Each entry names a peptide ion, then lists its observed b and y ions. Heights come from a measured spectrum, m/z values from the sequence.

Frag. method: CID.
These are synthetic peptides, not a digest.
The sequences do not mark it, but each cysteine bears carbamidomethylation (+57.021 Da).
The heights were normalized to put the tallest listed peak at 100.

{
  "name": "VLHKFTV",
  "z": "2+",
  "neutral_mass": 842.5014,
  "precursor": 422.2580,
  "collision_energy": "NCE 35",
  "ions": [[316.1818,100,"y5^2"],[631.3562,71,"y5"],[363.7185,46,"b6^2"],[372.7238,44,"y6^2"],[213.1598,16,"b2"],[494.2973,13,"y4"],[350.2187,12,"b3"],[219.1339,7,"y2"],[625.3820,5,"b5"],[726.4297,5,"b6"],[744.4403,4,"y6"],[313.1947,3,"b5^2"],[247.6523,2,"y4^2"],[366.2024,2,"y3"],[478.3136,2,"b4"]]
}

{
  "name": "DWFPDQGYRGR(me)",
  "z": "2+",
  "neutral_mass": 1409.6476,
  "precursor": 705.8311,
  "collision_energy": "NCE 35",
  "ions": [[648.3176,100,"y10^2"],[375.7039,29,"y6^2"],[481.7438,6,"y8^2"],[750.4006,5,"y6"],[555.2780,4,"y9^2"],[302.1135,3,"b2"],[546.2347,2,"b4"],[661.2617,2,"b5"],[962.4802,2,"y8"],[449.1819,1,"b3"],[622.3420,1,"y5"]]
}

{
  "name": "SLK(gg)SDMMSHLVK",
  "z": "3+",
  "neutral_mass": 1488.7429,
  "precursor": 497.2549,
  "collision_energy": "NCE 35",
  "ions": [[645.3203,100,"b5"],[524.2517,36,"y9^2"],[583.3562,20,"y5"],[423.2222,19,"y7^2"],[443.2613,17,"b3"],[714.3967,13,"y6"],[672.3259,12,"b11^2"],[201.1234,8,"b2"],[357.7020,7,"y6^2"],[622.7917,6,"b10^2"],[359.2653,5,"y3"],[776.3607,5,"b6"],[454.2042,4,"b7^2"],[246.1812,3,"y2"],[292.1818,3,"y5^2"],[480.7357,3,"y8^2"],[530.2933,3,"b4"],[566.2497,3,"b9^2"],[845.4372,3,"y7"],[147.1128,2,"y1"],[248.6657,2,"y4^2"],[388.6840,2,"b6^2"],[701.8627,2,"y11^2"],[960.4641,1,"y8"]]
}

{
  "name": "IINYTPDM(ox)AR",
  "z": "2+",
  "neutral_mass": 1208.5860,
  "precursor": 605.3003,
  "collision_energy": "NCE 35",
  "ions": [[706.3188,100,"y6"],[983.4251,90,"y8"],[869.3822,38,"y7"],[492.2162,32,"y8^2"],[504.2816,27,"b4"],[341.2183,25,"b3"],[227.1754,17,"b2"],[393.1915,14,"y3"],[548.7582,10,"y9^2"],[508.2184,3,"y4"],[246.1561,1,"y2"]]
}

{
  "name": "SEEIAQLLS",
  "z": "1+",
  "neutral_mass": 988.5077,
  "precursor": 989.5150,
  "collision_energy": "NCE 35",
  "ions": [[884.4724,100,"b8"],[771.3883,47,"b7"],[658.3043,6,"b6"],[773.4404,3,"y7"],[902.4829,3,"y8"],[530.2457,2,"b5"],[531.3137,2,"y5"],[459.2086,1,"b4"],[460.2766,1,"y4"],[644.3978,1,"y6"]]
}